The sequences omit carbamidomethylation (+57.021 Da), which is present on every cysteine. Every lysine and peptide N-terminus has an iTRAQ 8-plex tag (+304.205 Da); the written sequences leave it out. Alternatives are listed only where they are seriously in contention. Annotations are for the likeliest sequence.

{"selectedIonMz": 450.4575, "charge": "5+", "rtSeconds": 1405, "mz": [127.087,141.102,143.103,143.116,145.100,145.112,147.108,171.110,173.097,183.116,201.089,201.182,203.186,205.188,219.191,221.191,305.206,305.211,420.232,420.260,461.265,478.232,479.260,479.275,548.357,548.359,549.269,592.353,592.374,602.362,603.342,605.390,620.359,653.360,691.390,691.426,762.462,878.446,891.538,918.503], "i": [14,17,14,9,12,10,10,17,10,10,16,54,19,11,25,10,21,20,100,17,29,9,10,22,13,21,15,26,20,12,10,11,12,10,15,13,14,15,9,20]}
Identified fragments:
653.36: y(3)
918.50: y(6)
479.28: b(2)
592.35: b(3)
691.43: b(4)
762.46: b(5)
891.54: b(6)
461.27: b(2)-H2O
305.21: cleaved tag
Rank 1: SSLVAEAVATPPPADSK (90%)
Formula: C85[13C]14H166N24[15N]2O32
Mass error: -2.7 ppm
Bond coverage: 7 of 16
Measured neutral mass: 2247.251 Da

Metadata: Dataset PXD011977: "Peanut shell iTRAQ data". Species sampled: Arachis hypogaea. The sample: run type: fraction series; material: shell; extract: high-pH reversed-phase peptide fraction; itraq channels: mixed treatment conditions. The peptides result from digestion with trypsin. The mass spectrometer used for acquisition was TripleTOF 5600.